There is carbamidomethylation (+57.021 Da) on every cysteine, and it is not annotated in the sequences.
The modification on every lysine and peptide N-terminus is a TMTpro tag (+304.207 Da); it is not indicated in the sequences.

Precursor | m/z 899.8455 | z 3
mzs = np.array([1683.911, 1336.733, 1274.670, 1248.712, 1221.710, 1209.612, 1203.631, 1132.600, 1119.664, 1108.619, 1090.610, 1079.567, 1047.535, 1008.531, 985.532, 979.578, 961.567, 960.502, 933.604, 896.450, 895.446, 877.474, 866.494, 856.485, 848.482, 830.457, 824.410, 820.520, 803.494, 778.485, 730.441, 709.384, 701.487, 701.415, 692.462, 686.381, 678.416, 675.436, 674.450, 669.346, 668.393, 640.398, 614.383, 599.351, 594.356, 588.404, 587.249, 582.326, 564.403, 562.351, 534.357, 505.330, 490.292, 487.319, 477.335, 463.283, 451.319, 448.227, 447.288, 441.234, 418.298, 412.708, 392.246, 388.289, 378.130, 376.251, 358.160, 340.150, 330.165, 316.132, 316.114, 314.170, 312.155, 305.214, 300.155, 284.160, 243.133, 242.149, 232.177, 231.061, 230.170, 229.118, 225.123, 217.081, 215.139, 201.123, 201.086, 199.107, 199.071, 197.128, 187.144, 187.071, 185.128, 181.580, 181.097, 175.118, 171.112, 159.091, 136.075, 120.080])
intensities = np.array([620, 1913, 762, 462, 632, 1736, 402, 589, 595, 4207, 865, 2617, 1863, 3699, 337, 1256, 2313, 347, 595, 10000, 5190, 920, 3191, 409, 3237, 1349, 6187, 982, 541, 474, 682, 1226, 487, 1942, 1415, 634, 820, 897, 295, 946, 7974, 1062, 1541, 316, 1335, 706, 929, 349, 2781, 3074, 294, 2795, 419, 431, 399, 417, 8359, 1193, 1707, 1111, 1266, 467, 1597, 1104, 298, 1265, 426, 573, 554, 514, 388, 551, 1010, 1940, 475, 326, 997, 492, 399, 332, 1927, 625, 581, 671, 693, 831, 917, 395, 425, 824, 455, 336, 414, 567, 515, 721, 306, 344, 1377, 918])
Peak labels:
136.075 → imm. Y
300.155 → internal-IEG
305.214 → intact tag
316.114 → internal-EGE
340.150 → internal-EID-H2O
358.160 → internal-EID
392.246 → b1+
441.234 → internal-PTLE
451.319 → y1+
477.335 → a2+
487.319 → b2-H2O+
505.330 → b2+
564.403 → y2+
640.398 → a3+
668.393 → b3+
669.346 → internal-PTLEID
674.450 → y3-H2O+
675.436 → y3-NH3+
692.462 → y3+
803.494 → y4-NH3+
820.520 → y4+
848.482 → b5-H2O+
866.494 → b5+
933.604 → y5+
961.567 → b6-H2O+
979.578 → b6+
1090.610 → b7-H2O+
1108.619 → b7+
1119.664 → y7+
1221.710 → b8+
1248.712 → y8+
1336.733 → b9+
Candidate: SIYPTLEIDIEGELQQLK, secure
Precursor mass error: +0.5 ppm
Backbone bonds with an ion: 15 of 17
Protein match: Adenylosuccinate synthetase isozyme 2 (Adss2, P46664)
Position in protein: 204-221
Species: Mus musculus
Looks chimeric with: AAFDDAIAELDTLSEESYK, charge 3, m/z 899.46; its peaks: b2+ 447.288, b3+ 594.356, y2+ 614.383, y3+ 701.415, b4+ 709.384, b5+ 824.410, y4+ 830.457, b6+ 895.446, b7+ 1008.531, b8+ 1079.567

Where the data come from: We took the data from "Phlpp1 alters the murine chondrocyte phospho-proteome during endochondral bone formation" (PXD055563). Taxon: Mus musculus. Sample details: material: chondrocytes; extract: total protein (unenriched); fraction: 05. Peptides were produced with trypsin as the protease. Which instrument? Orbitrap Fusion Lumos.